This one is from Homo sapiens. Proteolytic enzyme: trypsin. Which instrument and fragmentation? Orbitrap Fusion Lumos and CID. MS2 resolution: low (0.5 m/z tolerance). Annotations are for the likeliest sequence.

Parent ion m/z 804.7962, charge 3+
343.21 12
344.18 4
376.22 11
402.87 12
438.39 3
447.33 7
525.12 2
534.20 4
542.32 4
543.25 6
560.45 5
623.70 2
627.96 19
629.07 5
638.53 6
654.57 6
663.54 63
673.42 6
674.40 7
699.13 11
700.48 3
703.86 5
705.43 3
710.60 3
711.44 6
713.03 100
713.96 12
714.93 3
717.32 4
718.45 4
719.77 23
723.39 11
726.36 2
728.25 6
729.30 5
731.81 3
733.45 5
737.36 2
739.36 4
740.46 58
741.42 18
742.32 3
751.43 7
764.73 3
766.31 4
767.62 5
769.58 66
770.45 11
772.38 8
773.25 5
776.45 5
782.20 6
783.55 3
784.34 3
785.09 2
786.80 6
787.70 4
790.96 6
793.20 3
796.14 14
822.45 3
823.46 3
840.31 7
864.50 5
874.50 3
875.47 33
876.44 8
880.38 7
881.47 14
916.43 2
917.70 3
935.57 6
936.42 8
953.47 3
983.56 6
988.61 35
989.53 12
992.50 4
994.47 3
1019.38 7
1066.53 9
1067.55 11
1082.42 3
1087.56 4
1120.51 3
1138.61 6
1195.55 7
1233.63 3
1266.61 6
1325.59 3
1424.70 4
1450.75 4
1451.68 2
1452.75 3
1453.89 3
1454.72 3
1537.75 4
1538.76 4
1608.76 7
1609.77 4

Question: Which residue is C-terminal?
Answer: Lysine [K].

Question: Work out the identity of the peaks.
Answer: 713.03 b11++ | 769.58 b12++ | 663.54 b10++ | 988.61 y7 | 875.47 y6 | 627.96 b9++ | 881.47 y14++ | 796.14 b13-H2O++ | 989.53 y7 13C | 402.87 y5++ | 343.21 b1 | 723.39 a5 | 376.22 y1 | 876.44 y6 13C | 1608.76 b13 | 447.33 y2 | 751.43 b5 | 864.50 b6 | 560.45 y3 | 733.45 b5-H2O | 992.50 b7 | 1609.77 b13 13C | 1424.70 b11 | 1538.76 b12 13C | 1087.56 y8 | 1537.75 b12 | 1325.59 b10

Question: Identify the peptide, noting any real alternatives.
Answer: [+229.1629]-IPPDVLQDM[+15.9949]AVIAPM[+15.9949]LAK[+229.1629] 0.99